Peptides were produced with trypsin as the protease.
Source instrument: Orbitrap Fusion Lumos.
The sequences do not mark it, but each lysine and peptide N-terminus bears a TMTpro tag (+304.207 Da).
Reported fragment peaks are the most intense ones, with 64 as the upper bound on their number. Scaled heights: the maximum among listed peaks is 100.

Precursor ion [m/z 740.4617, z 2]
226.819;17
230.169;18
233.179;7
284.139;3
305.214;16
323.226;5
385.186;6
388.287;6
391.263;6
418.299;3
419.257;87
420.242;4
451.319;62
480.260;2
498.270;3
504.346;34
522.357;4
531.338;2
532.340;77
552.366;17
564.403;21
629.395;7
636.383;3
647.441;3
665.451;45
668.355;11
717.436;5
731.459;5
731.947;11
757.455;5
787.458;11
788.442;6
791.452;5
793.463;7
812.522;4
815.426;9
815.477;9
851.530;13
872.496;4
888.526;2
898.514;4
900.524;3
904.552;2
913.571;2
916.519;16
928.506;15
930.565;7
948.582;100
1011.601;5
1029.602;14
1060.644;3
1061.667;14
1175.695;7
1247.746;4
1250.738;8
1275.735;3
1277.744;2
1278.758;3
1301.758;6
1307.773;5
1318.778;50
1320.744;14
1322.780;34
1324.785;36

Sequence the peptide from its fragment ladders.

Since the precursor at m/z 740.4617 has charge 2+, its neutral mass is 1478.909 Da.

The y-ion series, read from the C-terminus, with a start of 19.018 (water plus a proton):
y1 451.319: +432.301 = K(+304.21)
y2 564.403: +113.084 = L/I
y3 665.451: +101.048 = T
y4 851.530: +186.079 = W
y5 948.582: +97.052 = P
y6 1061.667: +113.085 = L/I
Subtract the last y ion from the whole peptide (MH+): 418.25 = N with the terminal +304.21

With a proton (1.007) as the starting point, the b ladder from the N-terminus reads:
b1 419.257: +418.250 = N with the terminal +304.21
b2 532.340: +113.083 = L/I
b3 629.395: +97.055 = P
b4 815.477: +186.082 = W
b5 916.519: +101.042 = T
b6 1029.602: +113.083 = L/I
The last b ion falls 432.30 short of MH+ minus water, which corresponds to K(+304.21)

The peptide NLPWTLK is the match, with a theoretical mass of 1478.911 Da. Note that the steps do not separate L from I.

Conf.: 0.99
Assigned peaks: int(PW) at 284.139, tag ion at 305.214, int(PWT) at 385.186, a1 at 391.263, b1 at 419.257, y1 at 451.319, int(LPWT) at 498.270, a2 at 504.346, y6²⁺ at 531.338, b2 at 532.340, y2 at 564.403, b3 at 629.395, y3-H2O at 647.441, y3 at 665.451, prec-H2O²⁺ at 731.459, prec-NH3²⁺ at 731.947, b4 at 815.477, y4 at 851.530, a5 at 888.526, b5-H2O at 898.514, b5 at 916.519, y5-H2O at 930.565, y5 at 948.582, b6-H2O at 1011.601, b6 at 1029.602, y6 at 1061.667